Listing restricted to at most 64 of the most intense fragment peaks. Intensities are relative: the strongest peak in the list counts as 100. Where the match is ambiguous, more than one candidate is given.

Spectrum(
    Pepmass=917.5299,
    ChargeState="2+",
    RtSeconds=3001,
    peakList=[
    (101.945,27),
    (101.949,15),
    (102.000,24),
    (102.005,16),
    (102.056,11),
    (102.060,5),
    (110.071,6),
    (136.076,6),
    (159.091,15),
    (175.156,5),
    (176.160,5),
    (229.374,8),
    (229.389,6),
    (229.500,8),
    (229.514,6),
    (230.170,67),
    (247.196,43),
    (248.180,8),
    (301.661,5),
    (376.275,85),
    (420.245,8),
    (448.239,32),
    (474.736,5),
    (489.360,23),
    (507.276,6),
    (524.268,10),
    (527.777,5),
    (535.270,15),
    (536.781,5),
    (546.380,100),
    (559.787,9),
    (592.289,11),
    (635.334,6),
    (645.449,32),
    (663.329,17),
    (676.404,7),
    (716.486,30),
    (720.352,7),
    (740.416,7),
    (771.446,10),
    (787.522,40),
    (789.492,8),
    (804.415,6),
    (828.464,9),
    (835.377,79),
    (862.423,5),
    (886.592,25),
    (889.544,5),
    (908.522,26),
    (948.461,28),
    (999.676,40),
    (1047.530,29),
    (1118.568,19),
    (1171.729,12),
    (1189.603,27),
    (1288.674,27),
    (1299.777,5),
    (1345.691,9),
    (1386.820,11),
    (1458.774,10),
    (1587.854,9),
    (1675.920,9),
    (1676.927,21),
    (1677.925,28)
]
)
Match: [TMT6plex]-W[Dioxidation]SGAGDIVAAVGLK[TMT6plex]
Conf.: 90%
PTMs: a TMT 6/10/11-plex tag on the N-terminus, dioxidation on W1 and a TMT 6/10/11-plex tag on K14
Mass error: +2.8 ppm
Bond coverage: 13 of 13
Observed mass: 1833.045 Da
Order taken from the database: none
Peak identities:
- imm W, 159.091
- intact tag, 230.170
- y1, 376.275
- a1, 420.245
- b1, 448.239
- y2, 489.360
- a2, 507.276
- b2, 535.270
- y3, 546.380
- b3, 592.289
- a4, 635.334
- y4, 645.449
- b4, 663.329
- y5, 716.486
- b5, 720.352
- y6, 787.522
- b6, 835.377
- y7, 886.592
- prec-18^2, 908.522
- b7, 948.461
- y8, 999.676
- b8, 1047.530
- b9, 1118.568
- y10, 1171.729
- b10, 1189.603
- b11, 1288.674
- y12, 1299.777
- b12, 1345.691
- y13, 1386.820
- b13, 1458.774

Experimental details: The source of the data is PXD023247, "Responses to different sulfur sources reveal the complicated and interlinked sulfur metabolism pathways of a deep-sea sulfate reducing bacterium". Taxon: Oceanidesulfovibrio marinus. Sample conditions: run type: fraction series; strain: CS1; material: cells. The sample was digested using trypsin. Spectra were recorded on Q Exactive Plus using HCD fragmentation.